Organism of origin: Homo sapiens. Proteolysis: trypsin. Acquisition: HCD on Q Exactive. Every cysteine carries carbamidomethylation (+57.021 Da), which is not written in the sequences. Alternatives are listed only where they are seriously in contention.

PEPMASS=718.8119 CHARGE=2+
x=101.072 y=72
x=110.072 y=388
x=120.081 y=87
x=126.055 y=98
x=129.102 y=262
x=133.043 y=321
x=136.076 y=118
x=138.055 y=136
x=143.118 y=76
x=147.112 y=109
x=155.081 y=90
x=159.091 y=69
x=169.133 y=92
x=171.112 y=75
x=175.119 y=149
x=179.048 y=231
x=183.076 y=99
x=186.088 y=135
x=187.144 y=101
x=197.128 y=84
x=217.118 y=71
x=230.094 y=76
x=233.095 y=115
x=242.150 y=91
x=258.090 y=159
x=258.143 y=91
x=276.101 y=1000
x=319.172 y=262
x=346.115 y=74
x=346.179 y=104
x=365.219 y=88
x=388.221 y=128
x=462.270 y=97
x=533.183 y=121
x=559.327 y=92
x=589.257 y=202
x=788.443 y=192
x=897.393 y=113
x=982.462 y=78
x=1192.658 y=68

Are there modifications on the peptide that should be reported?
No, none to report.

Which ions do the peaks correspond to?
179.048  y(1)
276.101  y(2)
533.183  y(4)
897.393  y(8)
186.088  b(2)
346.115  b(3)
258.090  y(2)-H2O
365.219  int PPGL
462.270  int PPPGL
559.327  int PPPPGL
101.072  imm Q
133.043  imm C(cam)

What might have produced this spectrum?
GQCPPPPGLPCPC (secure)

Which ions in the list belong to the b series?
b2 and b3.